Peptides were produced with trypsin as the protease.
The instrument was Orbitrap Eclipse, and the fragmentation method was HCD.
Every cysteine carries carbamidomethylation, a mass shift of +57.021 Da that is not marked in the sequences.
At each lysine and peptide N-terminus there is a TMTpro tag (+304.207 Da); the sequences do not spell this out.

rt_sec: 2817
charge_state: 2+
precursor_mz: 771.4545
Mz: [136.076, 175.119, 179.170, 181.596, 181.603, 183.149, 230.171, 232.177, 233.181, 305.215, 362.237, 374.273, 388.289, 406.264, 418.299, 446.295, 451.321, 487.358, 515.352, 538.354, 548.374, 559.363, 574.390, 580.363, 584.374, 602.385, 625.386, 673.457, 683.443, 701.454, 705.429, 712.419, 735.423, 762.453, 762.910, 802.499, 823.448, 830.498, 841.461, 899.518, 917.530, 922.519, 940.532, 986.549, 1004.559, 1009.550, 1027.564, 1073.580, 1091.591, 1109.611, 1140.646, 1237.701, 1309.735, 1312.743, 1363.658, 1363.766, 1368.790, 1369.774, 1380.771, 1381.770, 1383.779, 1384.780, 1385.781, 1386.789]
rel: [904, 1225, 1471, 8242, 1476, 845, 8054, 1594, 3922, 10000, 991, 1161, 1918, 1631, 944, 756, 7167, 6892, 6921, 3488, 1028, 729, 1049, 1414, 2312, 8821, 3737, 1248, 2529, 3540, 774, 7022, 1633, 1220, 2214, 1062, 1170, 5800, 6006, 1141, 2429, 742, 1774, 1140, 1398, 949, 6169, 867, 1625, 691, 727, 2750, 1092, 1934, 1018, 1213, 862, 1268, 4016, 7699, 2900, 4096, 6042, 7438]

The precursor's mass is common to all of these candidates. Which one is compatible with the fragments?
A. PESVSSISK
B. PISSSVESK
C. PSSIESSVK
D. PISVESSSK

D, sequence PISVESSSK. Compare the matched b and y ions: 5 for A, 9 for B, 3 for C and 15 for D.

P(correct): 99%
Peak assignments: y1 +K = 451.32, y2 +S = 538.35, y3 +S = 625.39, y4 +S = 712.42, y5 +E = 841.46, y6 +V = 940.53, y7 +S = 1027.56, y8 +I = 1140.65, b2 +PI = 515.35, b3 +S = 602.39, b4 +V = 701.45, b5 +E = 830.50, b6 +S = 917.53, b7 +S = 1004.56, b8 +S = 1091.59, y5-H2O = 823.45, y6-H2O = 922.52, y7-H2O = 1009.55, b3-H2O = 584.37, b4-H2O = 683.44, b6-H2O = 899.52, b7-H2O = 986.55, b8-H2O = 1073.58, a1 = 374.27, a2 = 487.36, a3 = 574.39, a4 = 673.46, a5 = 802.50, precursor-H2O^2+ = 762.45, tag ion = 305.22